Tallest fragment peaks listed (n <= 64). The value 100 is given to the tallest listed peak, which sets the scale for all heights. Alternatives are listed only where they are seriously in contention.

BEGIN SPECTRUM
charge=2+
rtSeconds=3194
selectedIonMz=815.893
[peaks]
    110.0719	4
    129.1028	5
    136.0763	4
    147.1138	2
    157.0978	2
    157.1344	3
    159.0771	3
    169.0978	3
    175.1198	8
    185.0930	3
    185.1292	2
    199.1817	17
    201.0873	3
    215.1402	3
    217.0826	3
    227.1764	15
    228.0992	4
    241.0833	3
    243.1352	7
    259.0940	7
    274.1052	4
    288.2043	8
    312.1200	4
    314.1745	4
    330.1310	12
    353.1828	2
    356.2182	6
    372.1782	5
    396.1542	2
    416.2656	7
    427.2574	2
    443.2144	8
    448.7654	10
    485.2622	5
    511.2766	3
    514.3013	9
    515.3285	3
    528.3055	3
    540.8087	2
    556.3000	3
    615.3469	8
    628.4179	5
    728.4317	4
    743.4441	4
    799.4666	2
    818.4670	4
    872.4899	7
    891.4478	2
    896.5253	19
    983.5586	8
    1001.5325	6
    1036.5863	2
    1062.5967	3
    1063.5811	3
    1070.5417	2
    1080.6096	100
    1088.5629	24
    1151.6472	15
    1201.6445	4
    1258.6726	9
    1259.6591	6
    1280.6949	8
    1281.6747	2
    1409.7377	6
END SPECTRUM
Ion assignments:
129.1028  y1-18
891.4478  y8
147.1138  y1
Sequences that fit:
#1 GFGFVTMSTVQEAEK, 0.60
Neutral mass: 1629.771 Da

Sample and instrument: The protease here was trypsin. Fragmentation method: HCD.